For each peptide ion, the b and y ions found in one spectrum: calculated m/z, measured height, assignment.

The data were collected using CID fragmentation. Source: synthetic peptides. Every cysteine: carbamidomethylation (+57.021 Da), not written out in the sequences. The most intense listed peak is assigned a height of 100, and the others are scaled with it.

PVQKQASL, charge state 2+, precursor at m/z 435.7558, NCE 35
132.102; 5 "y1+"
197.128; 37 "b2+"
219.134; 19 "y2+"
290.171; 3 "y3+"
325.187; 24 "b3+"
326.692; 4 "b6++"
370.208; 47 "b7++"
387.229; 13 "y7++"
418.230; 59 "y4+"
453.282; 4 "b4+"
546.325; 30 "y5+"
581.341; 8 "b5+"
652.378; 18 "b6+"
674.383; 100 "y6+"
739.410; 13 "b7+"
773.452; 11 "y7+"

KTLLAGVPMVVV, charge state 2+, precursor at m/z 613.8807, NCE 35
217.155; 6 "y2+"
456.318; 7 "b4+"
505.807; 24 "b10++"
527.355; 8 "b5+"
544.316; 29 "y5+"
555.341; 100 "b11++"
584.377; 4 "b6+"
683.445; 36 "b7+"
700.406; 3 "y7+"
771.443; 2 "y8+"
911.538; 3 "b9+"
997.611; 1 "y10+"
1010.607; 31 "b10+"
1109.675; 3 "b11+"

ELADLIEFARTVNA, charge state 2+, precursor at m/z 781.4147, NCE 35
243.134; 1 "b2+"
303.166; 2 "y3+"
314.171; 2 "b3+"
404.214; 8 "y4+"
429.198; 6 "b4+"
542.282; 21 "b5+"
560.315; 55 "y5+"
579.811; 9 "b10++"
624.833; 4 "y11++"
630.335; 34 "b11++"
631.352; 37 "y6+"
655.366; 28 "b6+"
660.351; 5 "y12++"
679.869; 43 "b12++"
716.893; 17 "y13++"
736.891; 38 "b13++"
907.463; 68 "y8+"
931.477; 21 "b8+"
1002.514; 39 "b9+"
1020.547; 28 "y9+"
1133.631; 5 "y10+"
1158.615; 38 "b10+"
1248.658; 5 "y11+"
1259.663; 16 "b11+"
1319.695; 4 "y12+"
1358.731; 100 "b12+"

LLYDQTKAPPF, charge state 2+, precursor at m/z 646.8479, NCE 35
227.175; 4 "b2+"
263.139; 30 "y2+"
360.192; 98 "y3+"
390.239; 2 "b3+"
394.719; 6 "y7++"
431.229; 14 "y4+"
431.737; 2 "b7++"
505.266; 5 "b4+"
515.782; 5 "b9++"
533.764; 20 "y9++"
559.324; 8 "y5+"
564.308; 5 "b10++"
590.306; 2 "y10++"
633.324; 5 "b5+"
660.372; 10 "y6+"
734.372; 6 "b6+"
788.430; 5 "y7+"
862.467; 16 "b7+"
903.457; 8 "y8+"
933.504; 100 "b8+"
1030.557; 13 "b9+"
1066.520; 15 "y9+"

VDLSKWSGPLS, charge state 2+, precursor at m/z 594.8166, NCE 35
215.103; 13 "b2+"
219.134; 5 "y2+"
316.187; 14 "y3+"
328.187; 11 "b3+"
373.208; 29 "y4+"
415.219; 12 "b4+"
460.240; 11 "y5+"
485.753; 14 "b9++"
487.769; 54 "y9++"
542.295; 100 "b10++"
543.314; 15 "b5+"
545.282; 6 "y10++"
646.320; 21 "y6+"
729.393; 16 "b6+"
774.414; 25 "y7+"
816.425; 36 "b7+"
861.446; 53 "y8+"
873.446; 16 "b8+"
970.499; 9 "b9+"
974.531; 33 "y9+"
1083.583; 2 "b10+"
1089.557; 6 "y10+"

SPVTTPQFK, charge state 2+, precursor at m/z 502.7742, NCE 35
185.092; 10 "b2+"
284.160; 21 "b3+"
294.181; 4 "y2+"
385.208; 14 "b4+"
410.732; 8 "y7++"
422.240; 1 "y3+"
459.258; 39 "y8++"
486.256; 9 "b5+"
519.293; 36 "y4+"
620.340; 45 "y5+"
711.367; 3 "b7+"
721.388; 100 "y6+"
820.456; 39 "y7+"
858.436; 3 "b8+"

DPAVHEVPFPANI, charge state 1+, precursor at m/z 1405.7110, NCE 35
414.235; 3 "y4+"
520.251; 3 "b5+"
649.294; 11 "b6+"
658.356; 17 "y6+"
748.362; 45 "b7+"
757.424; 6 "y7+"
845.415; 1 "b8+"
992.484; 14 "b9+"
1023.526; 12 "y9+"
1122.594; 6 "y10+"
1160.573; 7 "b11+"
1193.631; 9 "y11+"
1274.616; 8 "b12+"
1290.684; 100 "y12+"

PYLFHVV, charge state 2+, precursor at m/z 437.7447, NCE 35
217.155; 10 "y2+"
261.123; 28 "b2+"
329.671; 59 "b5++"
354.214; 6 "y3+"
374.207; 9 "b3+"
379.205; 100 "b6++"
389.218; 1 "y6++"
501.282; 13 "y4+"
521.276; 3 "b4+"
614.366; 54 "y5+"
658.335; 45 "b5+"
757.403; 5 "b6+"
777.429; 16 "y6+"

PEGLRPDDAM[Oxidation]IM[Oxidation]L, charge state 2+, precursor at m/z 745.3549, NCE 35
279.137; 10 "y2+"
284.124; 2 "b3+"
392.221; 10 "y3+"
397.208; 2 "b4+"
539.257; 4 "y4+"
549.748; 21 "b10++"
553.309; 18 "b5+"
603.797; 4 "y10++"
606.290; 32 "b11++"
610.294; 7 "y5+"
632.307; 2 "y11++"
679.808; 100 "b12++"
696.828; 2 "y12++"
725.321; 4 "y6+"
765.389; 13 "b7+"
880.416; 20 "b8+"
937.401; 15 "y8+"
951.453; 10 "b9+"
1093.502; 4 "y9+"
1098.488; 27 "b10+"
1211.573; 39 "b11+"
1263.607; 5 "y11+"